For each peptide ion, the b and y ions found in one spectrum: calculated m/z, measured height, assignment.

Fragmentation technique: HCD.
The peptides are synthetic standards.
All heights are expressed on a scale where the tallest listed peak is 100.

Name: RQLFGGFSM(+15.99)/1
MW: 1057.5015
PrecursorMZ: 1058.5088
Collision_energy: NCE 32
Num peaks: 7
166.053 18 y(1)
285.167 19 b(2)
398.251 16 b(3)
602.341 28 b(5)
659.362 21 b(6)
806.431 46 b(7)
893.463 100 b(8)

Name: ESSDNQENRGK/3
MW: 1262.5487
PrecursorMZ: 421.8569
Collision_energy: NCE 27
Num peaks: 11
147.113 19 y(1)
217.082 9 b(2)
237.643 9 y(4)(2+)
366.193 19 y(6)(2+)
423.215 67 y(7)(2+)
474.278 18 y(4)
480.728 49 y(8)(2+)
524.244 100 y(9)(2+)
567.760 27 y(10)(2+)
603.321 25 y(5)
731.379 10 y(6)

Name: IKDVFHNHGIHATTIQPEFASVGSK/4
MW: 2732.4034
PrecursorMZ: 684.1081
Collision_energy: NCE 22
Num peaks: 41
147.113 1 y(1)
234.145 1 y(2)
242.186 1 b(2)
291.166 2 y(3)
348.190 2 y(7)(2+)
357.213 1 b(3)
390.235 1 y(4)
427.730 1 b(7)(2+)
461.237 69 y(9)(2+)
477.267 5 y(5)
490.925 1 b(13)(3+)
496.259 1 b(8)(2+)
524.607 5 b(14)(3+)
524.770 1 b(9)(2+)
524.939 4 y(15)(3+)
525.267 7 y(10)(2+)
548.304 8 y(6)
562.302 7 b(15)(3+)
562.633 6 y(16)(3+)
581.312 1 b(10)(2+)
604.988 100 b(16)(3+)
637.339 3 b(17)(3+)
649.841 1 b(11)(2+)
665.341 1 y(19)(3+)
680.353 22 b(18)(3+)
685.360 6 b(12)(2+)
695.372 18 y(7)
729.376 2 b(19)(3+)
735.884 2 b(13)(2+)
753.055 1 b(20)(3+)
786.408 9 b(14)(2+)
786.904 7 y(15)(2+)
824.415 3 y(8)
831.415 2 y(23)(3+)
842.950 26 b(15)(2+)
843.446 24 y(16)(2+)
854.452 1 b(7)
906.979 42 b(16)(2+)
921.468 58 y(9)
1020.026 2 b(18)(2+)
1049.526 3 y(10)

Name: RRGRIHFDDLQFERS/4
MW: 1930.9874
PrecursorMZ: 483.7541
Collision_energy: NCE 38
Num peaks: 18
106.050 11 y(1)
157.108 2 b(2)(2+)
259.497 7 b(6)(3+)
262.151 11 y(2)
308.519 3 b(7)(3+)
346.862 43 b(8)(3+)
385.204 100 b(9)(3+)
388.741 8 b(6)(2+)
391.194 16 y(3)
462.275 3 b(7)(2+)
519.789 19 b(8)(2+)
526.332 2 b(4)
538.262 41 y(4)
577.302 21 b(9)(2+)
633.844 8 b(10)(2+)
666.321 17 y(5)
697.874 3 b(11)(2+)
779.405 4 y(6)

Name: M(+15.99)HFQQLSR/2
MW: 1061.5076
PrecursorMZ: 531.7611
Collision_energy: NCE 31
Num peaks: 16
175.119 8 y(1)
262.151 9 y(2)
285.102 30 b(2)
375.235 7 y(3)
389.714 1 y(6)(2+)
432.170 11 b(3)
444.705 1 b(7)(2+)
458.243 30 y(7)(2+)
503.294 15 y(4)
560.229 3 b(4)
631.352 42 y(5)
688.287 3 b(5)
778.421 100 y(6)
801.371 2 b(6)
888.403 1 b(7)
915.480 10 y(7)

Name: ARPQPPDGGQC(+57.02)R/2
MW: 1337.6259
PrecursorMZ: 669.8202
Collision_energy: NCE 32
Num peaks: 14
175.119 12 y(1)
228.146 33 b(2)
443.695 25 y(8)(2+)
453.257 19 b(4)
556.251 17 y(10)(2+)
577.251 100 y(5)
692.278 4 y(6)
762.389 81 b(7)
789.331 7 y(7)
876.432 4 b(9)
886.384 33 y(8)
1004.491 9 b(10)
1111.495 53 y(10)
1164.521 5 b(11)

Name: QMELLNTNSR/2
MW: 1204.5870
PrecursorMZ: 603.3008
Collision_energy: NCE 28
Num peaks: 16
175.119 6 y(1)
260.106 15 b(2)
262.151 5 y(2)
352.688 1 y(6)(2+)
376.194 6 y(3)
389.149 14 b(3)
409.230 3 y(7)(2+)
473.751 1 y(8)(2+)
477.242 22 y(4)
502.233 5 b(4)
591.284 100 y(5)
615.317 2 b(5)
704.369 72 y(6)
817.453 37 y(7)
946.495 54 y(8)
1077.536 7 y(9)

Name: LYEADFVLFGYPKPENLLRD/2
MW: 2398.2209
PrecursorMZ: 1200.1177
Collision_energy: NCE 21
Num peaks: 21
277.155 8 b(2)
630.357 19 y(5)
739.330 11 b(6)
830.956 9 y(14)(2+)
838.398 24 b(7)
856.452 53 y(7)
904.491 83 y(15)(2+)
951.482 29 b(8)
962.004 13 y(16)(2+)
997.523 25 y(17)(2+)
1062.044 10 y(18)(2+)
1081.600 100 y(9)
1098.551 26 b(9)
1133.599 48 b(19)(2+)
1143.576 42 y(19)(2+)
1244.663 23 y(10)
1301.685 85 y(11)
1318.635 40 b(11)
1448.753 53 y(12)
1543.783 12 b(13)
1561.837 32 y(13)